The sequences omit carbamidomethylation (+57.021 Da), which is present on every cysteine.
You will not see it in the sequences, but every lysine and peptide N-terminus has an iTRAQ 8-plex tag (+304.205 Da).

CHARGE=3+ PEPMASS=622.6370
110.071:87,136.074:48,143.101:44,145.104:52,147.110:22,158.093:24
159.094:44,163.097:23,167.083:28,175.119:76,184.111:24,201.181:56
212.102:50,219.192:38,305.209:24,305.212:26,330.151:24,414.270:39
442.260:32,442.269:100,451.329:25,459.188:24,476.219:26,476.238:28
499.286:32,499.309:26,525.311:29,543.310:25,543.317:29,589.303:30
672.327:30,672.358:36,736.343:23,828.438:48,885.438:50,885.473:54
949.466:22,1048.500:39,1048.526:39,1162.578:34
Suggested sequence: HTPNYGGVM[Oxidation]LWDR [0.99]
Modified residues: oxidation on M9 | Chemical formula: C76[13C]7H124N23[15N]O23S | Mass error: -16.3 ppm | Matched intensity: 43% | Bond coverage: 7 of 12 | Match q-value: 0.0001 | Order not shown by the fragments: P3-Y5, G6-V8, W11-D12
Annotation:
- 110.071: imm H
- 136.074: imm Y
- 158.093: y1-NH3
- 159.094: imm W
- 175.119: y1
- 305.212: cleaved tag
- 414.270: a1
- 442.269: b1
- 476.219: y3
- 525.311: b2-H2O
- 543.317: b2
- 589.303: y4
- 736.343: y5
- 828.438: y7-CH4SO
- 949.466: y8

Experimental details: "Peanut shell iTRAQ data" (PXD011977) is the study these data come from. Organism: Arachis hypogaea. Proteins were digested with trypsin. MS instrument: TripleTOF 5600.